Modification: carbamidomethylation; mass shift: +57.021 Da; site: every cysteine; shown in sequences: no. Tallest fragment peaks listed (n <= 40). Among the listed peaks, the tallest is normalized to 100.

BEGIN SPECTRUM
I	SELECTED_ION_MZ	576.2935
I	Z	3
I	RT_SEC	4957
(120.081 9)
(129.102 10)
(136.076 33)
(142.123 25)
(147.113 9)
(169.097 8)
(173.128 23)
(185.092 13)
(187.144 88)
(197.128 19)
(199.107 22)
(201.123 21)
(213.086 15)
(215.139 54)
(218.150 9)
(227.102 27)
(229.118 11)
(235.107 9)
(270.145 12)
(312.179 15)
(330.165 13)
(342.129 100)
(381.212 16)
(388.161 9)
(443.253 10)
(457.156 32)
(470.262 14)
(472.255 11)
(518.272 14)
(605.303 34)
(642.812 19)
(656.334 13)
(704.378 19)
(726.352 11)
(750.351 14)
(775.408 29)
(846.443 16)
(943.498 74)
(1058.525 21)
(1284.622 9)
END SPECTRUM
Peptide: ITIDPEDPAAVSHYAK
Confidence: 99%
Theoretical neutral mass: 1725.8574 Da; Bond coverage: 12 of 15; Observed mass: 1725.859 Da
Fragment annotation:
ion	m/z
y1+	147.113
y2+	218.150
y3+	381.212
y4+	518.272
y5+	605.303
y6+	704.378
y7+	775.408
y8+	846.443
y9+	943.498
y9++	472.255
y10+	1058.525
y12+	1284.622
y12++	642.812
b2+	215.139
b4+	443.253
y1-H2O+	129.102
y2-NH3+	201.123
b2-H2O+	197.128
a2+	187.144
PA internal	169.097
DP-CO internal	185.092
PE-CO internal	199.107
DP internal	213.086
PE internal	227.102
ID internal	229.118
YA internal	235.107
TID internal	330.165
DPE internal	342.129
SHY internal	388.161
DPED internal	457.156
Y immonium	136.076

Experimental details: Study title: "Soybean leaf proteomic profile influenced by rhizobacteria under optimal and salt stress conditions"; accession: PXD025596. Source organism: Glycine max. Recorded for this sample: material: leaf; setting: growth chamber, vermiculite; time: 28 days after planting. Cleavage enzyme: trypsin. Data were collected on Q Exactive HF.